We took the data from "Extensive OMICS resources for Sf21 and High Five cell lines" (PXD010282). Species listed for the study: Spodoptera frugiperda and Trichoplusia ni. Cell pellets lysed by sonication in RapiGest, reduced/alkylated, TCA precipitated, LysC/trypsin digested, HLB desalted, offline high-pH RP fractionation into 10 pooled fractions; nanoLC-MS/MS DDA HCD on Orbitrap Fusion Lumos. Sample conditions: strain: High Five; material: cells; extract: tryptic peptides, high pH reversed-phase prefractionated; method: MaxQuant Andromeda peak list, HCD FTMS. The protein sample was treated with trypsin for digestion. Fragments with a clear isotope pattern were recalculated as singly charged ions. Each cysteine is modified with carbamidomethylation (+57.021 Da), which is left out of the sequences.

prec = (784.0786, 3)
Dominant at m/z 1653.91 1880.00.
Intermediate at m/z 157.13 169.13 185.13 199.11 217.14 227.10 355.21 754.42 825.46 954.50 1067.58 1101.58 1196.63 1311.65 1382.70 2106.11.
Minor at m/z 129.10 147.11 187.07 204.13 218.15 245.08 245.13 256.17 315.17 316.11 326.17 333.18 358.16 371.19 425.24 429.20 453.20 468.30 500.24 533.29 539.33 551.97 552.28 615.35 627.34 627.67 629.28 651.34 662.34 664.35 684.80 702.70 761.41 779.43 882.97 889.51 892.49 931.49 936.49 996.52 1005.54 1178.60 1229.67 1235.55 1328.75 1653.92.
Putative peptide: LMPEPEPEVVKPDKVESIEGK
Probability: 99%
Next best: none in contention
Modifications: none
Chemical formula: C104H172N24O35S
Precursor error: +0.1 ppm
Intensity explained: 61%
Cleavages seen: 13 of 20
Source protein: Large ribosomal subunit protein mL45 (LOC113502049, A0A7E5WFN2)
Residues: 288-308
Order not fixed by the main ion series: L1-M2, P3-E4, P5-E6, P7-V9, P12-D13, S17-I18
Peak assignments: {"147.11": "y1", "204.13": "y2", "333.18": "y3", "533.29": "y5", "662.34": "y6", "761.41": "y7", "889.51": "y8", "1101.58": "y10", "1229.67": "y11", "615.35": "y11++", "1328.75": "y12", "1653.91": "y15", "1880.00": "y17", "2106.11": "y19", "702.70": "y19+++", "245.13": "b2", "129.10": "y1-H2O", "315.17": "y3-H2O", "882.97": "y16-H2O++", "931.49": "y17-H2O++", "996.52": "y18-NH3++", "217.14": "a2", "187.07": "int EG", "199.11": "int PE-CO", "227.10": "int PE", "326.17": "int PEV", "425.24": "int PEVV", "453.20": "int PEPE", "651.34": "int PEPEVV"}